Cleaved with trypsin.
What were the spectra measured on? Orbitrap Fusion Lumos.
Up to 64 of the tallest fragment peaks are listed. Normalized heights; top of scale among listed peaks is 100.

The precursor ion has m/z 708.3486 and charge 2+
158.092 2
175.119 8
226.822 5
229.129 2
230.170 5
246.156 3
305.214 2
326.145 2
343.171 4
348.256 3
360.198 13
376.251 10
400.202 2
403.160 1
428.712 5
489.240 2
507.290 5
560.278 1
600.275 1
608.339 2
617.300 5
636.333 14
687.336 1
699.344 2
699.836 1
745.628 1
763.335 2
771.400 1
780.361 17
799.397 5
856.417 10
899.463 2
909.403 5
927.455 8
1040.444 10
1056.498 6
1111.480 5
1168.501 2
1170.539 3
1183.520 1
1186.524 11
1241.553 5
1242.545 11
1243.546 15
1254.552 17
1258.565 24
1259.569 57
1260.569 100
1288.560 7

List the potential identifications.
(+304.21)-AMEYGAENAR
ID confidence: 99%

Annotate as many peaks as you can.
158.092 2 y1-17
175.119 8 y1
226.822 5 ?
229.129 2 y2-17
230.170 5 ?
246.156 3 y2
305.214 2 tag ion
326.145 2 ?
343.171 4 y3-17
348.256 3 a1
360.198 13 y3
376.251 10 b1
400.202 2 ?
403.160 1 ?
428.712 5 ?
489.240 2 y4
507.290 5 b2
560.278 1 y5
600.275 1 y6-17
608.339 2 a3
617.300 5 y6
636.333 14 b3
687.336 1 ?
699.344 2 prec-18^2+
699.836 1 prec-17^2+
745.628 1 ?
763.335 2 y7-17
771.400 1 a4
780.361 17 y7
799.397 5 b4
856.417 10 b5
899.463 2 a6
909.403 5 y8
927.455 8 b6
1040.444 10 y9
1056.498 6 b7
1111.480 5 ?
1168.501 2 ?
1170.539 3 b8
1183.520 1 ?
1186.524 11 ?
1241.553 5 ?
1242.545 11 ?
1243.546 15 ?
1254.552 17 ?
1258.565 24 ?
1259.569 57 ?
1260.569 100 ?
1288.560 7 ?

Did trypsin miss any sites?
Missed cleavages: none.

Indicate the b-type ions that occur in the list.
b1, b2, b3, b4, b5, b6, b7 and b8.

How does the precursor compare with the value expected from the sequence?
The m/z should be 708.3491 in theory, so the error is -0.6 ppm.